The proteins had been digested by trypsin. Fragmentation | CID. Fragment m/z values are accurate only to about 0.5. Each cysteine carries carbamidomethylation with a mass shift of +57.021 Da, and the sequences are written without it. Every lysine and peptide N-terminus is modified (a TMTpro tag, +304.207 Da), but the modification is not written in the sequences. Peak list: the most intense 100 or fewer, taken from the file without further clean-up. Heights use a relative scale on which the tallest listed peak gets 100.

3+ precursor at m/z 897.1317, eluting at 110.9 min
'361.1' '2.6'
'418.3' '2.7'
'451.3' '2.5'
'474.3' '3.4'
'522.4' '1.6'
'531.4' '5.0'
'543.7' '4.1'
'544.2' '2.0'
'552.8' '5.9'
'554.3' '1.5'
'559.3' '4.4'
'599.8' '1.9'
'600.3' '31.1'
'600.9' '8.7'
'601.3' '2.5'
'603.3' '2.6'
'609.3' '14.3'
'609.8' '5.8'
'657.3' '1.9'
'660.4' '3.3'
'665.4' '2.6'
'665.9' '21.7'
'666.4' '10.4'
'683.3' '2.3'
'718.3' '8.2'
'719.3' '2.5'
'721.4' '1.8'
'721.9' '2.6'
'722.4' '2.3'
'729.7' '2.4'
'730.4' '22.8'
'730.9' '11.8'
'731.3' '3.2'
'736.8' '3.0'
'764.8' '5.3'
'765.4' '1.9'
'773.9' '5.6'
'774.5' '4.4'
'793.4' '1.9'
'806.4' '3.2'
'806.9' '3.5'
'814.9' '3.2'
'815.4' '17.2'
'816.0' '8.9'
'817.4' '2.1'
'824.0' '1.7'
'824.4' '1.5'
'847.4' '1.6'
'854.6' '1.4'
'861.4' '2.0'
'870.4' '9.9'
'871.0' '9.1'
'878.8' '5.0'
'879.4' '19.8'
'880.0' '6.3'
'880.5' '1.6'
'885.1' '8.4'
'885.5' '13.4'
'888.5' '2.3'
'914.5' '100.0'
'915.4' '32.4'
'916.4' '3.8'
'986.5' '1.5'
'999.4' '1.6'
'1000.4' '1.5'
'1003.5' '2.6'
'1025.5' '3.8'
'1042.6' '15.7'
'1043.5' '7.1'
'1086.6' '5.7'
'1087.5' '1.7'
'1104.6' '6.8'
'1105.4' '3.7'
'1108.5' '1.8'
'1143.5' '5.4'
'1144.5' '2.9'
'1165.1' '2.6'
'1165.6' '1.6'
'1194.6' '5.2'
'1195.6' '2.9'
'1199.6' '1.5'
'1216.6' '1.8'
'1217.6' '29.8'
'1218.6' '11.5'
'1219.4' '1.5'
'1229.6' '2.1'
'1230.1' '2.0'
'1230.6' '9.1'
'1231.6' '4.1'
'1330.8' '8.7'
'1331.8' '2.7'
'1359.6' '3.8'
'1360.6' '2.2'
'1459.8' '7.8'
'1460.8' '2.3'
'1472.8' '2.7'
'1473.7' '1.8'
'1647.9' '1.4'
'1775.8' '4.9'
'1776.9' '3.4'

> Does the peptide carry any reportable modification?
No, there is none to report.

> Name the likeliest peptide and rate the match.
LIENNDTILESTQPVDELEGR, probability 0.99

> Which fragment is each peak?
361.1 → y3
474.3 → y4
603.3 → y5
718.3 → y6
817.4 → y7
914.5 → y8
1042.6 → y9
1143.5 → y10
1230.6 → y11
1359.6 → y12
1472.8 → y13
736.8 → y13(2+)
418.3 → b1
531.4 → b2
660.4 → b3
774.5 → b4
888.5 → b5
1003.5 → b6
1104.6 → b7
1217.6 → b8
609.3 → b8(2+)
1330.8 → b9
665.9 → b9(2+)
1459.8 → b10
730.4 → b10(2+)
773.9 → b11(2+)
1647.9 → b12
1775.8 → b13
1165.1 → b18(2+)
1229.6 → b19(2+)
1025.5 → y9-NH3
1086.6 → b7-H2O
600.3 → b8-H2O(2+)
815.4 → b12-H2O(2+)
879.4 → b13-H2O(2+)
719.3 → y6 M+1
915.4 → y8 M+1
1043.5 → y9 M+1
1087.5 → b7-H2O M+1
1105.4 → b7 M+1
1144.5 → y10 M+1
1218.6 → b8 M+1
1231.6 → y11 M+1
1331.8 → b9 M+1
1360.6 → y12 M+1
1460.8 → b10 M+1
1473.7 → y13 M+1
1776.9 → b13 M+1

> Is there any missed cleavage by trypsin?
Missed cleavages: none.

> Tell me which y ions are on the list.
y3, y4, y5, y6, y7, y8, y9, y10, y11, y12 and y13.